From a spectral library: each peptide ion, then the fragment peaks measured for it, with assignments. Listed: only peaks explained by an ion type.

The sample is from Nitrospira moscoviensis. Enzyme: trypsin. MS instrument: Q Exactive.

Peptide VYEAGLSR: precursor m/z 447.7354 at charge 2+
72.081 / 78 [imm V]
86.097 / 28 [imm L/I]
136.075 / 100 [imm Y]
175.118 / 22 [y1]
235.143 / 57 [a2]
263.137 / 13 [b2]
432.253 / 14 [y4]
503.291 / 31 [y5]
632.333 / 43 [y6]
795.395 / 11 [y7]
Estimated probability: 99%